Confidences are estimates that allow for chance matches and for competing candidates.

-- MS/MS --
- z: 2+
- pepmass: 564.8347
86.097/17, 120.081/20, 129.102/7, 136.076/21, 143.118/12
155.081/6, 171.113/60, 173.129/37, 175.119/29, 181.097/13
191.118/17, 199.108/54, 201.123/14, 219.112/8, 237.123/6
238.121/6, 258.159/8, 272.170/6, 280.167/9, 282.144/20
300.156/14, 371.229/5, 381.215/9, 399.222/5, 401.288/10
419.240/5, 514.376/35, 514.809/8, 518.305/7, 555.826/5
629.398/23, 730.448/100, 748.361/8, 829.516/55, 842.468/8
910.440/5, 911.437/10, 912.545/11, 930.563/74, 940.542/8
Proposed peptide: TPTVTDIIIR (prob. 99%)
Molecular formula: C50H89N13O16 | Calculated monoisotopic mass: 1127.6550 Da | Error: -0.2 ppm | Explained intensity: 76% | Backbone bonds with an ion: 7 of 9 | From protein: 40S ribosomal protein S3 (BJF96_g4548, A0A2J8CNG2) | Species: Verticillium dahliae | Peptide ends: one end was not made by the enzyme
Peak labels: 86.097 = imm(L/I); 171.113 = a2; 173.129 = int. TV-CO; 175.119 = y1; 181.097 = b2-H2O; 199.108 = b2; 201.123 = int. TV; 282.144 = b3-H2O; 300.156 = b3; 371.229 = a4; 381.215 = b4-H2O; 399.222 = b4; 401.288 = y3; 514.376 = y4; 555.826 = precursor-H2O++; 629.398 = y5; 730.448 = y6; 829.516 = y7; 912.545 = y8-H2O; 930.563 = y8

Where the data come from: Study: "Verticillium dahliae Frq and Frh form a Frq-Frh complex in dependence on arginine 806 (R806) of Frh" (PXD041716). The sample was obtained from Verticillium dahliae JR2. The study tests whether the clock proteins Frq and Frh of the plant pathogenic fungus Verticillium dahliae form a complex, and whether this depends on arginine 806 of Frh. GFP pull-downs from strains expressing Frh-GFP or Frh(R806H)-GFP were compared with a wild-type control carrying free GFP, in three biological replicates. Mycelia grown 2 days in simulated xylem medium in light; GFP-trap pull-down; chloroform-methanol extraction; trypsin digestion with RapiGest; StageTip cleanup; LC-MS/MS on Q Exactive HF (HCD); MaxQuant/Perseus label-free analysis. Experimental condition: strain: JR2; material: mycelium; medium: simulated xylem medium; time: 2 days; extract: GFP pull-down eluate. Digested with trypsin. Acquisition instrument: Q Exactive HF. These are deconvoluted peaks, so an ion of higher charge, the precursor included, can appear at its 1+ m/z.